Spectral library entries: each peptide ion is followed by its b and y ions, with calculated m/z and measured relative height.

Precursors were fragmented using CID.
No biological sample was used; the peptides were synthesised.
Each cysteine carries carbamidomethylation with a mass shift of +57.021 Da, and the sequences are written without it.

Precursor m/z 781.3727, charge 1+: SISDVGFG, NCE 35
- [379.198 4] y4
- [403.182 5] b4
- [494.225 3] y5
- [502.251 30] b5
- [559.272 21] b6
- [581.257 15] y6
- [706.341 100] b7

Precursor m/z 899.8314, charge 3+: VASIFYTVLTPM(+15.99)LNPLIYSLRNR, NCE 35
- [518.297 2] b5
- [566.335 2] y9++
- [623.357 1] y10++
- [679.899 1] y11++
- [681.361 2] b6
- [782.408 2] b7
- [801.943 100] y13++
- [808.442 3] y6
- [852.467 93] y14++
- [881.477 9] b8
- [909.009 14] y15++
- [958.543 23] y16++
- [994.561 7] b9
- [1009.067 34] y17++
- [1090.598 32] y18++
- [1095.609 6] b10
- [1131.663 2] y9
- [1164.133 29] y19++
- [1220.675 1] y20++
- [1262.188 2] b22++
- [1264.191 4] y21++

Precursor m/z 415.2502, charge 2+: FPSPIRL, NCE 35
- [245.128 51] b2
- [249.674 10] y4++
- [288.203 2] y2
- [293.190 31] y5++
- [332.160 13] b3
- [341.716 100] y6++
- [349.703 4] b6++
- [401.287 41] y3
- [498.340 36] y4
- [542.297 3] b5
- [585.372 72] y5
- [682.425 10] y6
- [698.398 1] b6

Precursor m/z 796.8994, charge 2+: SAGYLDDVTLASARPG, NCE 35
- [329.193 7] y3
- [379.161 3] b4
- [400.230 7] y4
- [487.262 37] y5
- [492.245 4] b5
- [558.299 27] y6
- [607.272 4] b6
- [671.383 11] y7
- [710.857 100] b14++
- [717.865 1] y14++
- [722.299 5] b7
- [759.383 3] b15++
- [772.431 22] y8
- [821.368 9] b8
- [871.500 4] y9
- [922.415 6] b9
- [986.527 6] y10
- [1035.499 10] b10
- [1101.553 16] y11
- [1106.536 18] b11
- [1193.568 5] b12
- [1214.638 10] y12
- [1264.606 4] b13
- [1420.707 33] b14

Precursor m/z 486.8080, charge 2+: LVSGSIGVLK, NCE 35
- [213.160 27] b2
- [260.197 2] y2
- [300.192 3] b3
- [380.732 2] y8++
- [416.287 2] y4
- [529.371 1] y5
- [616.403 2] y6
- [673.424 5] y7
- [713.419 1] b8
- [760.456 100] y8
- [859.525 2] y9

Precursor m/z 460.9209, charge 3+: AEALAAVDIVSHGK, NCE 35
- [201.087 10] b2
- [272.124 3] b3
- [428.225 2] y4
- [498.777 7] y10++
- [527.282 1] b6
- [555.319 12] y11++
- [590.838 100] y12++
- [655.359 6] y13++

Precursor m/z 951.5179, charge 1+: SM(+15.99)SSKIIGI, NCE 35
- [322.107 2] b3
- [409.139 4] b4
- [537.234 13] b5
- [543.386 3] y5
- [630.419 2] y6
- [650.318 50] b6
- [717.451 6] y7
- [763.402 100] b7
- [820.423 20] b8

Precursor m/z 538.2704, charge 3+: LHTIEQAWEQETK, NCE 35
- [248.160 8] y2
- [251.150 2] b2
- [297.666 2] b5++
- [317.656 6] y5++
- [352.198 6] b3
- [361.695 18] b6++
- [377.203 7] y3
- [397.214 100] b7++
- [410.695 72] y6++
- [446.214 23] y7++
- [465.282 4] b4
- [490.253 95] b8++
- [505.262 40] y4
- [510.243 12] y8++
- [554.775 30] b9++
- [574.765 1] y9++
- [594.325 13] b5
- [618.804 17] b10++
- [634.304 94] y5
- [681.830 6] y11++
- [683.325 23] b11++
- [722.383 22] b6
- [733.849 31] b12++
- [793.420 65] b7
- [820.384 86] y6
- [891.421 18] y7
- [979.500 6] b8

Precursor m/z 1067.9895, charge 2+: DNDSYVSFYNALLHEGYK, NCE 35
- [345.104 1] b3
- [367.198 4] y3
- [432.136 2] b4
- [496.240 7] y4
- [595.199 4] b5
- [633.299 20] y5
- [677.843 5] y11++
- [694.268 4] b6
- [721.359 3] y12++
- [746.383 20] y6
- [770.893 6] y13++
- [781.300 2] b7
- [820.373 1] b14++
- [852.425 7] y14++
- [859.467 15] y7
- [895.941 23] y15++
- [928.368 3] b8
- [930.504 15] y8
- [953.455 6] y16++
- [994.937 2] b17++
- [1010.476 26] y17++
- [1044.547 36] y9
- [1091.432 1] b9
- [1205.475 1] b10
- [1207.611 45] y10
- [1276.512 5] b11
- [1354.679 33] y11
- [1389.596 5] b12
- [1441.711 100] y12
- [1502.680 3] b13
- [1540.779 30] y13
- [1639.739 9] b14
- [1703.843 5] y14
- [1768.781 9] b15
- [1790.875 1] y15
- [1825.803 2] b16
- [1988.866 4] b17

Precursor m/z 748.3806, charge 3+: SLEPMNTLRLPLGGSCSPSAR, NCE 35
- [330.166 5] b3
- [430.241 3] y4
- [517.273 4] y5
- [544.761 12] y11++
- [558.259 1] b5
- [578.313 4] b10++
- [601.303 5] y12++
- [626.840 3] b11++
- [672.302 1] b6
- [677.304 6] y6
- [679.354 6] y13++
- [683.382 10] b12++
- [711.892 8] b13++
- [735.896 7] y14++
- [740.403 3] b14++
- [764.336 3] y7
- [773.350 1] b7
- [783.919 4] b15++
- [786.420 5] y15++
- [821.357 5] y8
- [843.441 7] y16++
- [863.934 2] b16++
- [878.378 9] y9
- [886.434 3] b8
- [907.450 3] b17++
- [908.961 3] y17++
- [957.488 100] y18++
- [991.463 3] y10
- [1022.009 11] y19++
- [1035.011 1] b20++
- [1042.535 2] b9
- [1088.515 5] y11
- [1155.619 4] b10

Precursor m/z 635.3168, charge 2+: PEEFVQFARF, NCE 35
- [227.103 15] b2
- [322.187 13] y2
- [356.145 25] b3
- [393.224 14] y3
- [503.214 28] b4
- [540.293 41] y4
- [552.777 100] b9++
- [602.282 21] b5
- [668.352 73] y5
- [730.341 13] b6
- [767.420 45] y6
- [877.409 8] b7
- [914.488 39] y7
- [948.446 7] b8
- [1043.531 54] y8
- [1172.573 11] y9

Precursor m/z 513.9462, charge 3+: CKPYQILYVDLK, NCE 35
- [260.197 11] y2
- [289.133 3] b2
- [319.181 4] y5++
- [339.157 33] b5++
- [375.224 3] y3
- [375.723 26] y6++
- [386.186 6] b3
- [395.699 49] b6++
- [432.265 11] y7++
- [452.241 100] b7++
- [474.292 20] y4
- [496.295 37] y8++
- [533.773 17] b8++
- [549.249 2] b4
- [577.826 2] y9++
- [583.307 8] b9++
- [626.353 3] y10++
- [637.356 98] y5
- [640.821 29] b10++
- [677.308 29] b5
- [697.363 5] b11++
- [750.440 52] y6
- [790.392 32] b6
- [863.524 23] y7
- [903.476 4] b7

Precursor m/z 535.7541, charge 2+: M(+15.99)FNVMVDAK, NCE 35
- [218.150 35] y2
- [295.111 37] b2
- [333.177 49] y3
- [409.154 18] b3
- [432.245 34] y4
- [508.222 49] b4
- [563.286 83] y5
- [639.263 14] b5
- [662.354 40] y6
- [738.331 18] b6
- [776.397 100] y7
- [853.358 34] b7
- [923.466 11] y8
- [924.395 11] b8